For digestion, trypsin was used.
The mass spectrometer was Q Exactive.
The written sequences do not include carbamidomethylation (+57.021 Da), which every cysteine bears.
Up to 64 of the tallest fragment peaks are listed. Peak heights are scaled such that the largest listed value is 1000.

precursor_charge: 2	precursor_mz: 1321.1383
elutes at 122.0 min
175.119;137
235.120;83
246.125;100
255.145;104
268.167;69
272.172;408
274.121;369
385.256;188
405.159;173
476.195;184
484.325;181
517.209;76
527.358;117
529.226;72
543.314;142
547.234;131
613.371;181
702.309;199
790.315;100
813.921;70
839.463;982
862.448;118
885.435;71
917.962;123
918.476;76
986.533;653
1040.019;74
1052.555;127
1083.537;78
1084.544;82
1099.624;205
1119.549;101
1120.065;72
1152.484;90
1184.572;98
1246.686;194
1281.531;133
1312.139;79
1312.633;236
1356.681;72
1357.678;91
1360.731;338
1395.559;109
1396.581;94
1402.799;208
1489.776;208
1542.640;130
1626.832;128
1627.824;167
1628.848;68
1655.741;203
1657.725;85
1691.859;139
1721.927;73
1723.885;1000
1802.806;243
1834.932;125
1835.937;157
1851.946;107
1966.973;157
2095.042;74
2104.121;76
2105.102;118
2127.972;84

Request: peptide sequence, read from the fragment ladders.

Precursor at m/z 1321.1383 and 2+, hence neutral mass 2640.262 Da.

The y-ion series, read from the C-terminus, with a start of 19.018 (water plus a proton):
y1 175.119: +156.101 = R
y2 272.172: +97.053 = P
y3 385.256: +113.084 = L/I
y4 484.325: +99.069 = V
y5 613.371: +129.046 = E
y7 839.463: +226.092 = maybe E + P; order not shown
y8 986.533: +147.070 = F
y9 1099.624: +113.091 = L/I
y10 1246.686: +147.062 = F
y11 1360.731: +114.045 = N
y12 1489.776: +129.045 = E
y13 1626.832: +137.056 = H
y14 1723.885: +97.053 = P
y15 1851.946: +128.061 = Q
y16 1966.973: +115.027 = D
y17 2095.042: +128.069 = Q
Between the last y ion and the whole peptide (MH+): 546.23 = an open gap

Reading the b ions from the N-terminus, with a proton (1.007) as the start:
b2 274.121: +273.114 = maybe C(+57.02) + L/I, or S + W; order not shown
b3 405.159: +131.038 = M
b4 476.195: +71.036 = A
b5 547.234: +71.039 = A
b7 790.315: +243.081 = maybe D + Q, or E + N, or G + W; order not shown
b ion 1152.484: +362.169 = an open gap
b ion 1281.531: +129.047 = E
b ion 1542.640: +261.109 = maybe F + N; order not shown
b ion 1655.741: +113.101 = L/I
b ion 1802.806: +147.065 = F

Partial sequence: [273.114]MAAQDQPHENFLF[226.092]EVLPR. L = Leu or Ile.

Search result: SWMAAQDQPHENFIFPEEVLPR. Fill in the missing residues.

SW accounts for the 273.114 gap (calc. 273.111).
PE accounts for the 226.092 gap (calc. 226.095).
Total: 2640.243 Da calculated, 2640.262 Da from the precursor.

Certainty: firm
Fragment matches: y1 175.119, y2 272.172, y3 385.256, y4 484.325, y5 613.371, y7 839.463, y8 986.533, y9 1099.624, y10 1246.686, y11 1360.731, y12 1489.776, y13 1626.832, y13^2+ 813.921, y14 1723.885, y14^2+ 862.448, y15 1851.946, y16 1966.973, y17 2095.042, y18^2+ 1083.537, y20^2+ 1184.572, b2 274.121, b3 405.159, b4 476.195, b5 547.234, b7 790.315, b10 1152.484, b11 1281.531, b13 1542.640, b14 1655.741, b15 1802.806, y2-17 255.145, y15-17 1834.932, y15-17^2+ 917.962, b5-18 529.226, a2 246.125, precursor-18^2+ 1312.139, precursor-17^2+ 1312.633, int PH 235.120, y13 M+1 1627.824, y15-17 M+1 1835.937